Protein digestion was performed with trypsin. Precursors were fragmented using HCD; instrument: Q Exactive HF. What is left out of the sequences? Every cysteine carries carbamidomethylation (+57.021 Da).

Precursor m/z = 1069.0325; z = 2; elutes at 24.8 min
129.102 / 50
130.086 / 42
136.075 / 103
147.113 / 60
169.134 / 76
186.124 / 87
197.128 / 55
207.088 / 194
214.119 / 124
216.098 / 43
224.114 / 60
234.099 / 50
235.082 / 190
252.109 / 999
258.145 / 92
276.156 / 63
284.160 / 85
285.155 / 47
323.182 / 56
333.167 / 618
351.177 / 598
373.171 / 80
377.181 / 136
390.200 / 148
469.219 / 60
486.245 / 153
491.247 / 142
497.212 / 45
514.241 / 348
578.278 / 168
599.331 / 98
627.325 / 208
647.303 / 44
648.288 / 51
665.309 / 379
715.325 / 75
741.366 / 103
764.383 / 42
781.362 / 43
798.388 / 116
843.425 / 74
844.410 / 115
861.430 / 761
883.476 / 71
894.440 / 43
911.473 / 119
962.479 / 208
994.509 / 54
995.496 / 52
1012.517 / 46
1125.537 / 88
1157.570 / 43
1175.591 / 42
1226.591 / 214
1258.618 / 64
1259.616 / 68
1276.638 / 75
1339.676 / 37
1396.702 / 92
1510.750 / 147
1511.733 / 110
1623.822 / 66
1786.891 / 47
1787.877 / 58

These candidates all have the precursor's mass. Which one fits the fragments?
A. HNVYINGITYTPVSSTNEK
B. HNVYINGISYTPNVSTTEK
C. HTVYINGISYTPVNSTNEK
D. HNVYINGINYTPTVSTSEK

A

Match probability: 0.98
Ions assigned: y1 147.113, y2 276.156, y3 390.200, y4 491.247, y5 578.278, y6 665.309, y7 764.383, y8 861.430, y9 962.479, y10 1125.537, y11 1226.591, y12 1339.676, y13 1396.702, y14 1510.750, y15 1623.822, y16 1786.891, b2 252.109, b3 351.177, b4 514.241, b5 627.325, b6 741.366, b7 798.388, b8 911.473, b9 1012.517, b10 1175.591, b11 1276.638, y1-H2O 129.102, y1-NH3 130.086, y2-H2O 258.145, y3-NH3 373.171, y6-H2O 647.303, y6-NH3 648.288, y8-H2O 843.425, y8-NH3 844.410, b2-H2O 234.099, b2-NH3 235.082, b3-H2O 333.167, b4-NH3 497.212, b7-NH3 781.362, b8-NH3 894.440, b9-H2O 994.509, b9-NH3 995.496, b10-H2O 1157.570, b11-H2O 1258.618, b11-NH3 1259.616, a2 224.114, a3 323.182, a4 486.245, a5 599.331, a8 883.476, internal PV-CO 169.134, internal NV-CO 186.124, internal PV 197.128, internal NV 214.119, internal TN 216.098, internal PVS 284.160, internal ING 285.155, internal NVY 377.181, imm. Y 136.075